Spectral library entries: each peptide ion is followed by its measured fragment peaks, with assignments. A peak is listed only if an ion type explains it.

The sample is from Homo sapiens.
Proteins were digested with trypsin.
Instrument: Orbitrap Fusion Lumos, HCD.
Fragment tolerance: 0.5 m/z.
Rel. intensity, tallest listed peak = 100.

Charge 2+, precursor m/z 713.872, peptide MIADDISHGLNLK
129.14 10 y1-H2O
147.20 10 y1
217.17 100 a2
245.12 35 b2
260.13 6 y2
316.20 7 b3
374.25 7 y3
413.23 5 b4-H2O
414.15 9 b4-NH3
431.19 6 b4
487.32 4 y4
544.31 23 y5
546.18 13 b5
556.48 8 y10(2+)
591.80 23 y11(2+)
631.35 3 a6
648.57 15 y12(2+)
681.40 16 y6
682.35 5 y6 isotope
750.32 3 y7-H2O
768.43 29 y7
769.45 7 y7 isotope
881.50 11 y8
882.54 4 y8 isotope
940.44 3 b9
996.57 13 y9
997.52 6 y9 isotope
1036.46 10 b10-NH3
1037.46 5 b10-NH3 isotope
1053.49 3 b10
1111.56 22 y10
1112.58 13 y10 isotope
1149.53 3 b11-H2O
1164.64 6 y11-H2O
1165.59 8 y11-NH3
1166.63 4 y11-NH3 isotope
1167.56 7 b11
1168.53 5 b11 isotope
1182.59 70 y11
1183.59 41 y11 isotope
1280.65 5 b12
1281.66 3 b12 isotope
1295.70 3 y12
1296.70 3 y12 isotope
Chance of being right: 0.99